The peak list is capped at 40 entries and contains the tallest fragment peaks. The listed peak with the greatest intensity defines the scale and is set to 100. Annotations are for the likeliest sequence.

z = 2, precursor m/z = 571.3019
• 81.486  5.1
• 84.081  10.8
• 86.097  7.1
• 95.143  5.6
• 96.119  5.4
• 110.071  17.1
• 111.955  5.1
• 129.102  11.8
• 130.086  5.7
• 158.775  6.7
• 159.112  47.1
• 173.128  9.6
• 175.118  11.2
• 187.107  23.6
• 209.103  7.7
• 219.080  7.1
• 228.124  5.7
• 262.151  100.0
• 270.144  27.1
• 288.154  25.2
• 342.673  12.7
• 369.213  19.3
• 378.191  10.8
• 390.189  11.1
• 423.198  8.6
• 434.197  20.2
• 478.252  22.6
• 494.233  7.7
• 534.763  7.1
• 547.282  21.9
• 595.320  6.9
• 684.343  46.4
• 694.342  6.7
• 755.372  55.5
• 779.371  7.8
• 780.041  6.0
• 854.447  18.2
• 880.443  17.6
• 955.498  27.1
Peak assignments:
y1 +R: 175.12
y2 +S: 262.15
y4 +GD: 434.20
y5 +I: 547.28
y6 +H: 684.34
y6++: 342.67
y7 +A: 755.37
y7++: 378.19
y8 +V: 854.45
y9 +T: 955.50
y9++: 478.25
b2 +SV: 187.11
b3 +T: 288.15
b6 +VAH: 595.32
b9 +IGD: 880.44
b3-H2O: 270.14
b4-H2O: 369.21
a2: 159.11
internal AH: 209.10
internal HIGD: 423.20
imm. L/I: 86.10
imm. H: 110.07
Sequence: SVTVAHIGDSR
Match confidence: 0.99
Formula: C47H80N16O17
Calculated mass: 1140.5887 Da
Precursor error: +0.4 ppm
Explained intensity: 82%
Bonds covered: 8 of 10
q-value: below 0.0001
Source protein: Phosphorylated protein phosphatase (BATR1942_05675, A0ABN3Z7X7)
Protein positions: 115-125

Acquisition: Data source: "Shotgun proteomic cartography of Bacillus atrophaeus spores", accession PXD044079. Origin (species): Bacillus atrophaeus ATCC 9372. Protease: trypsin. The instrument in this experiment was Q Exactive HF.